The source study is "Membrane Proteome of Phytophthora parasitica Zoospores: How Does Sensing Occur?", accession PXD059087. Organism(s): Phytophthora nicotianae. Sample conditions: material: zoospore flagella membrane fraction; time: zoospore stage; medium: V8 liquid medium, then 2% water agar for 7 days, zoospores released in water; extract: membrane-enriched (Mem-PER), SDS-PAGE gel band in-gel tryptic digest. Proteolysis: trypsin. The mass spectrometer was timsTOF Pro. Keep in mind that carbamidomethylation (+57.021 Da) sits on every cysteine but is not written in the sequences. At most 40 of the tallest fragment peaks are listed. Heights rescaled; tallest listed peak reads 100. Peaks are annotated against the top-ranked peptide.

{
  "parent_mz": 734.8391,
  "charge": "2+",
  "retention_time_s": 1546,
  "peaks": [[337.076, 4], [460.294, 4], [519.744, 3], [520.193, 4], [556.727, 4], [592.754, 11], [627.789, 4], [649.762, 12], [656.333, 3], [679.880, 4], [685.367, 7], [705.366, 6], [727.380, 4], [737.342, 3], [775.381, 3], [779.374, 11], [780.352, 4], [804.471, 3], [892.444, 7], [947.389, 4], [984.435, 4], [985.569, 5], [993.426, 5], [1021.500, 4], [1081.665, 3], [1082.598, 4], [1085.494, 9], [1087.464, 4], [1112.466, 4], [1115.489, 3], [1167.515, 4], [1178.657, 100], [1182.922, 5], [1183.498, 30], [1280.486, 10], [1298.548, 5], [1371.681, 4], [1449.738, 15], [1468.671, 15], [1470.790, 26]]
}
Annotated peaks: 779.374: y7+; 892.444: y8+; 1167.515: y10+; 1298.548: y11+
Putative peptide: AVMDCLGSCLTNK [high, 90%]
Modified residues: only the fixed ones
Calculated mass: 1467.6520 Da
Error: +7.9 ppm
Matched intensity: 7%
Bonds covered: 4 of 12
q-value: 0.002
Neutral mass: 1467.664 Da